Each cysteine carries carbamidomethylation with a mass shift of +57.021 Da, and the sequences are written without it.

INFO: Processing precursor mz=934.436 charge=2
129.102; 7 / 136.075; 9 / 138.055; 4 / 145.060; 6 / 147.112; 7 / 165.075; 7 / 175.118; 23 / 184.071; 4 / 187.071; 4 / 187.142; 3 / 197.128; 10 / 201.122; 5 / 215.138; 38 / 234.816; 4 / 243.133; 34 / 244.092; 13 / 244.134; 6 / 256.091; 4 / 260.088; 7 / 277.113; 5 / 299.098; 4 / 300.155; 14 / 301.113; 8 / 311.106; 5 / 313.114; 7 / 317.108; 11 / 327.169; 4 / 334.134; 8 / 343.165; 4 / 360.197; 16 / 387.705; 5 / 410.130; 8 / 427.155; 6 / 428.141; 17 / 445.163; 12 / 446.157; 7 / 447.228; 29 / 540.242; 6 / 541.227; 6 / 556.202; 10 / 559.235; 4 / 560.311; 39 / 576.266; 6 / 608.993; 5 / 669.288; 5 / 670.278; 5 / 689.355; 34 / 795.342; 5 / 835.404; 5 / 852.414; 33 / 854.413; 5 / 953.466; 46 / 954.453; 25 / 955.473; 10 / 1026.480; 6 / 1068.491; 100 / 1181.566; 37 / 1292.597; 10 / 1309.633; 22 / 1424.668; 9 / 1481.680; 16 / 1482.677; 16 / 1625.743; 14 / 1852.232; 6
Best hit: IEGSGDQIDTYELSGGAR 0.99
Formula: C77H122N22O32
Share of listed intensity explained: 72%
Backbone bonds with an ion: 14 of 17
Taxon: Homo sapiens
Neutral mass: 1866.857 Da
Residues the ladder does not order: I1-E2, G15-A17
Fragment annotation: 136.075 (imm. Y), 145.060 (int. GS), 175.118 (y1), 187.071 (int. EG), 201.122 (int. LS), 215.138 (a2), 243.133 (b2), 244.092 (int. DQ), 260.088 (int. SGD), 300.155 (b3), 301.113 (int. GDQ), 317.108 (int. GSGD), 360.197 (y4), 447.228 (y5), 541.227 (b6-18), 559.235 (b6), 560.311 (y6), 669.288 (b7-18), 689.355 (y7), 852.414 (y8), 953.466 (y9), 1068.491 (y10), 1181.566 (y11), 1292.597 (y12-17), 1309.633 (y12), 1424.668 (y13), 1481.680 (y14), 1482.677 (y14 isotope), 1625.743 (y16)

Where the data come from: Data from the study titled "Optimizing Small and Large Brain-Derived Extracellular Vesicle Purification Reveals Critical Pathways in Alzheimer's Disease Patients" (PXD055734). The origin of the sample is Homo sapiens. Sample details: material: brain-derived extracellular vesicles (prefrontal cortex, post-mortem); clinical group: Alzheimer's disease; extract: enriched-large extracellular vesicles; brain dissociation enzyme: collagenase. The proteins had been digested by trypsin. MS/MS on Q Exactive, fragmentation by HCD.